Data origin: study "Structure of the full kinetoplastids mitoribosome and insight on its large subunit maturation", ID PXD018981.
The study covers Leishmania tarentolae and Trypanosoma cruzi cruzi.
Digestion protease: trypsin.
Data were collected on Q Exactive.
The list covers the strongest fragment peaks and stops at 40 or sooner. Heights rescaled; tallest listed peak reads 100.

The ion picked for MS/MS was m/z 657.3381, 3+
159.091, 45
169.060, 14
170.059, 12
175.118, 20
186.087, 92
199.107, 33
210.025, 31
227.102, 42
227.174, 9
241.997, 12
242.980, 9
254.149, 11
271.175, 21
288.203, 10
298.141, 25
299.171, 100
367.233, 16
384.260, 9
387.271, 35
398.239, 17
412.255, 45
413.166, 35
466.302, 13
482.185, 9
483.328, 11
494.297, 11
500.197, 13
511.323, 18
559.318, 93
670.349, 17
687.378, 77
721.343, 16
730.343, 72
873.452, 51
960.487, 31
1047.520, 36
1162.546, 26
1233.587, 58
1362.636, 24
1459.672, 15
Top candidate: ANILVPEAN[+0.9840]SSWQGDVIR [99%]
Calculated monoisotopic mass: 1968.9905 Da
Matched intensity: 90%
Cleavages seen: 15 of 17
Neutral mass: 1968.992 Da
Residues the ladder does not order: A1-N2, G14-D15
Fragment assignments: 159.091 [imm(W)], 169.060 [b2-NH3], 175.118 [y1], 186.087 [b2], 199.107 [PE-CO internal], 227.102 [PE internal], 227.174 [IL internal], 271.175 [a3], 288.203 [y2], 298.141 [PEA internal], 299.171 [b3], 384.260 [a4], 387.271 [y3], 412.255 [b4], 413.166 [PEAN[+0.9840] internal], 483.328 [a5], 494.297 [b5-NH3], 500.197 [PEAN[+0.9840]S internal], 511.323 [b5], 559.318 [y5], 670.349 [y6-NH3], 687.378 [y6], 721.343 [y13-H2O^2+], 730.343 [y13^2+], 873.452 [y7], 960.487 [y8], 1047.520 [y9], 1162.546 [y10], 1233.587 [y11], 1362.636 [y12], 1459.672 [y13]